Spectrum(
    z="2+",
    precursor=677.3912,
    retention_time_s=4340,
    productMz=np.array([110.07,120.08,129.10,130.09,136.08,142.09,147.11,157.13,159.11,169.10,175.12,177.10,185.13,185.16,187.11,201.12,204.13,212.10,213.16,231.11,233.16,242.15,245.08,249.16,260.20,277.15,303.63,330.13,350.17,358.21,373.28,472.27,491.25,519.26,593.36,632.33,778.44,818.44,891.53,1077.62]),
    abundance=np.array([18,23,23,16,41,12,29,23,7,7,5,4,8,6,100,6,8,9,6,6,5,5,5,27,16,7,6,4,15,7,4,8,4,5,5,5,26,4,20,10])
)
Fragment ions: 147.11 y1 +K | 260.20 y2 +I | 373.28 y3 +L | 593.36 y5 +GY | 778.44 y7 +GQ | 891.53 y8 +I | 1077.62 y9 +K(+58.01) | 277.15 b2 +IY | 818.44 b7 | 491.25 b8(2+) +Y | 129.10 y1-H2O | 130.09 y1-NH3 | 249.16 a2 | 136.08 imm(Y)
Proposed sequence: IYK(+58.01)IGQGYLIK [0.75]
Neutral mass: 1352.768 Da

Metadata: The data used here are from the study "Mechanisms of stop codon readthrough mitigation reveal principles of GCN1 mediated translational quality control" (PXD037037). Species listed for the study: Caenorhabditis elegans and Homo sapiens. Protease for the digest: trypsin. Fragmentation was carried out by HCD, with Q Exactive HF as the instrument.